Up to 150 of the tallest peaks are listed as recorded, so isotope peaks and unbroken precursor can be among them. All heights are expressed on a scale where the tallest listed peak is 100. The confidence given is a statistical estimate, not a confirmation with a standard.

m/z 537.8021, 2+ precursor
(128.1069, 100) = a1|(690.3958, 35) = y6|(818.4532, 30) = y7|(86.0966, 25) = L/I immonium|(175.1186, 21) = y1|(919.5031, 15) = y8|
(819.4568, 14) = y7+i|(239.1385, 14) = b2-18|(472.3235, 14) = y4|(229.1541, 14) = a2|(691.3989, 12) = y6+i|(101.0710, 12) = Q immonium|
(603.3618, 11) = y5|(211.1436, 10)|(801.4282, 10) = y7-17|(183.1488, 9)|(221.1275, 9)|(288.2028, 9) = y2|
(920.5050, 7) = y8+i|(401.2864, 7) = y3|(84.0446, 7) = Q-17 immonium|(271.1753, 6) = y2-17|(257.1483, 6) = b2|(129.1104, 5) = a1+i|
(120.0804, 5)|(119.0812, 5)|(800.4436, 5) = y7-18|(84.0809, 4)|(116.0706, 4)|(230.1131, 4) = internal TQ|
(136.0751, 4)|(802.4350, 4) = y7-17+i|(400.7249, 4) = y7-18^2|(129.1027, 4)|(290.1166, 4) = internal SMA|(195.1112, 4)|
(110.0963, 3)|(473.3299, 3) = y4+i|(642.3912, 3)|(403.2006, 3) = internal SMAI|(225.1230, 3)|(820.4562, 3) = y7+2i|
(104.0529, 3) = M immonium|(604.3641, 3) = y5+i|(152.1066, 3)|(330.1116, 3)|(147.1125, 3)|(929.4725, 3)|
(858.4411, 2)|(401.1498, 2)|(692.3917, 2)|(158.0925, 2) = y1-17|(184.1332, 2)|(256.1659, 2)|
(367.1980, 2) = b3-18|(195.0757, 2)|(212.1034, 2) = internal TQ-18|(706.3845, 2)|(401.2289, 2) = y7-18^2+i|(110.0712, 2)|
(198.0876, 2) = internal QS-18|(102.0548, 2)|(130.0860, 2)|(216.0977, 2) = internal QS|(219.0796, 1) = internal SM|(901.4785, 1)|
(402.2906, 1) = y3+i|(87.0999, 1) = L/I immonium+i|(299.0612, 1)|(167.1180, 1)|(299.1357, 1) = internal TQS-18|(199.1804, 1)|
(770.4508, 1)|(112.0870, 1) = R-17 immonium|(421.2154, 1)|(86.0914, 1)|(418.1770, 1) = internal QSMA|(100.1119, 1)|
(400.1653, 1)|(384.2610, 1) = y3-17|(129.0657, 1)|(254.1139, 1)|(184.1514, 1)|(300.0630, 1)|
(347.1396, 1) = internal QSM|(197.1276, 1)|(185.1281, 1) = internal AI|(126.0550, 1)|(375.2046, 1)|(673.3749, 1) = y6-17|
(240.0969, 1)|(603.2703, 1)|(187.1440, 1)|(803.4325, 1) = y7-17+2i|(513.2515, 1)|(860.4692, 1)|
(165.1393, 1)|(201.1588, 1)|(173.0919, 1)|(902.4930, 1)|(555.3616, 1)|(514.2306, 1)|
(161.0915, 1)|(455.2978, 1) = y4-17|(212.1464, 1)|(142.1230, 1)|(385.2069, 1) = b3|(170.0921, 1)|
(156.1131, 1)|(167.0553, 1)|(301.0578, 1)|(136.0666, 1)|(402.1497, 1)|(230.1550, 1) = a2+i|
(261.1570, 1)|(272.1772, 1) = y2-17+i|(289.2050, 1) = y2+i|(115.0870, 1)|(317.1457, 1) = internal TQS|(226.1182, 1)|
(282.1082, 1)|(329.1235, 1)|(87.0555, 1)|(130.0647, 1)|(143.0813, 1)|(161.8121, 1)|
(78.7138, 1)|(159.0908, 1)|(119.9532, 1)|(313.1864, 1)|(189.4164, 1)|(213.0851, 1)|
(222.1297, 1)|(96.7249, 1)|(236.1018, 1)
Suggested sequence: [+42.0106]-LTQSMAIIR
Conf.: 0.85
Runners-up: none in contention
Molecular formula: C46H83N13O14S; Monoisotopic mass: 1073.5903 Da; Explained intensity: 76%; Cleavages seen: 8 of 8; Protein's organism: Schistosoma japonicum; Precursor neutral mass: 1073.590 Da

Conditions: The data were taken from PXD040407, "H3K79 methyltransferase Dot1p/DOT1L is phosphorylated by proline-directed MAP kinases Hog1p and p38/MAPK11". Sample species: Saccharomyces cerevisiae. The digestion used trypsin. The mass spectrometer was Q Exactive HF.